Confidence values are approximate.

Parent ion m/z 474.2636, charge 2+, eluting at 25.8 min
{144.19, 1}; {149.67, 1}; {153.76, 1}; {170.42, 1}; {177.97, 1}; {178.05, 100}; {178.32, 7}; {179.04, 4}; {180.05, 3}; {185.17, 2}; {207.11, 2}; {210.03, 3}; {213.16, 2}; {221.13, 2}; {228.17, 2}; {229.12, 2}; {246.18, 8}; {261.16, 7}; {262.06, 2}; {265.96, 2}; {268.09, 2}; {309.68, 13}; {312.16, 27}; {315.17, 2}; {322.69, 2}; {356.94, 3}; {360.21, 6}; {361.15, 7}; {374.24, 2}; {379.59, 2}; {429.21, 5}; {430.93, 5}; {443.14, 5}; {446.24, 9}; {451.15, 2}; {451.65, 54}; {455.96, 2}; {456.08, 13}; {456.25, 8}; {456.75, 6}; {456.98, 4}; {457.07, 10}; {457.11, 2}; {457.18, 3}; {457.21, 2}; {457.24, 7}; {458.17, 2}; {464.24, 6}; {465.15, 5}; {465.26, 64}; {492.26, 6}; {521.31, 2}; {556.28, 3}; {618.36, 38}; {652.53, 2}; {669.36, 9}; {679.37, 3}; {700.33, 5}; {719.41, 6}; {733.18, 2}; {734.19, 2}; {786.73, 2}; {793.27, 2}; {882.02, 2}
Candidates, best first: {"EVTPFLNK": "firm, 98%"}
Calculated mass: 946.5124 Da
Intensity explained: 35%
Backbone bonds with an ion: 5 of 7
Protein's organism: Staphylococcus aureus
Neutral mass: 946.513 Da
Assignments: 229.12 is b2, 261.16 is y2, 309.68 is y5++, 312.16 is b3-H2O, 360.21 is y6++, 374.24 is y3, 465.26 is parent-H2O++, 521.31 is y4, 556.28 is b5-H2O, 618.36 is y5, 669.36 is b6-H2O, 719.41 is y6

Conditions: Source species: Staphylococcus aureus. Recorded for this sample: strain: USA300 JE2; material: cells; medium: tryptic soy agar with 100 mM MgCl2; time: 24 h growth; extract: streptavidin enrichment of probe-labelled proteins. The proteins underwent trypsin digestion. MS/MS on LTQ Orbitrap, fragmentation by CID.